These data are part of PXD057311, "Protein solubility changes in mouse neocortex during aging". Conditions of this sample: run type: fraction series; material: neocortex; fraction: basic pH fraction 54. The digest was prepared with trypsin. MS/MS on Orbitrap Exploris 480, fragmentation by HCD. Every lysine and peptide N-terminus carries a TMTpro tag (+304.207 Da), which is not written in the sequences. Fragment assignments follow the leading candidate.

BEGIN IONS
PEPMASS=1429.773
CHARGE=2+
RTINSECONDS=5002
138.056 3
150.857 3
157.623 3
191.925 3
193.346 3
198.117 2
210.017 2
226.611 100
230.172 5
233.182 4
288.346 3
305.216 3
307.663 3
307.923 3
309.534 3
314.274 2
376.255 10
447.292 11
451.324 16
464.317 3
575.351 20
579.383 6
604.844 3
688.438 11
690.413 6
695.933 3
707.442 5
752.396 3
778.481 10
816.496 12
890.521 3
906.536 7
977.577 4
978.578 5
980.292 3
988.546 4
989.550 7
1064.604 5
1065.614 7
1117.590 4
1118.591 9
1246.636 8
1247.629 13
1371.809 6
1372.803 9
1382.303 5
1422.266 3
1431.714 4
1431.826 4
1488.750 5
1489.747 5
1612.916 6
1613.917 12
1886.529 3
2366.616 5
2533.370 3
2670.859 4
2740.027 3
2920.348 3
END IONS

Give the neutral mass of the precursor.
M = (m/z − 1.00728) × 2 = 2857.531 Da.

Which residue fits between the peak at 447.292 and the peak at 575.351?
Spacing 128.059 -> glutamine (Q), residue mass 128.059.

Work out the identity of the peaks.
451.32 is y1 | 579.38 is y2 | 707.44 is y3 | 778.48 is y4 | 906.54 is y5 | 977.58 is y6 | 1064.60 is y7 | 1371.81 is y10 | 1612.92 is y13 | 376.26 is b1 | 447.29 is b2 | 575.35 is b3 | 688.44 is b4 | 816.50 is b5 | 988.55 is b7 | 1117.59 is b8 | 1246.64 is b9 | 690.41 is y3-NH3 | 305.22 is tag ion | 978.58 is y6+i | 1372.80 is y10+i

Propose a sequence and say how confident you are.
AAQLQGDEEPSGPPLSAQAQQK, 99%

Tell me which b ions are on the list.
b1, b2, b3, b4, b5, b7, b8 and b9.

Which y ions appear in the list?
y1, y2, y3, y4, y5, y6, y7, y10 and y13.

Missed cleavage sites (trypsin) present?
No missed cleavages.

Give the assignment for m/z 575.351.
That's b3 at m/z 575.351, in other words the first 3 residues (AAQ), charge 1+.